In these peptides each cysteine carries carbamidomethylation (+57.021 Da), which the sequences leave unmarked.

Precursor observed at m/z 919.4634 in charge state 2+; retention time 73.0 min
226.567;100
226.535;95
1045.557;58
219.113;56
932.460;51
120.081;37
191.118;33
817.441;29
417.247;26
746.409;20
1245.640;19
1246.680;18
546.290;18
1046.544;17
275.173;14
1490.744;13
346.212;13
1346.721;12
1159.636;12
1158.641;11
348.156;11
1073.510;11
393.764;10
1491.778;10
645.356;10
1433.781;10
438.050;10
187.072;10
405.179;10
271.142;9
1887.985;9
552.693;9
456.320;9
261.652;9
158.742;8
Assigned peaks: 120.08 imm(F); 187.07 int. EG; 191.12 a2; 219.11 b2; 271.14 int. AAQ; 275.17 y2; 346.21 y3; 348.16 b3; 405.18 b4; 417.25 y4; 546.29 y5; 645.36 y6; 746.41 y7; 817.44 y8; 932.46 y9; 1045.56 y10; 1158.64 y11; 1159.64 y11+i; 1346.72 y13
First choice: FAEGSTSLLDATVEAAQK
Chance of being right: 0.99
Modifications: none; Formula: C79H128N20O30; Calculated mass: 1836.9105 Da; Precursor mass error: +0.9 ppm; Explained intensity: 55%; From protein: Phosphoglycerate kinase (FOMPIDRAFT_1029596, S8EB38); Residues: 347-364; Measured neutral mass: 1836.912 Da; Order not shown by the fragments: F1-A2, T6-S7, Q17-K18

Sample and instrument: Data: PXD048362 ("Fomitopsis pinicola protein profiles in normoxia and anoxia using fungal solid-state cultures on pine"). The sample material stems from Fomitopsis pinicola. Digestion protease: trypsin. The peptides were measured on Orbitrap Exploris 480.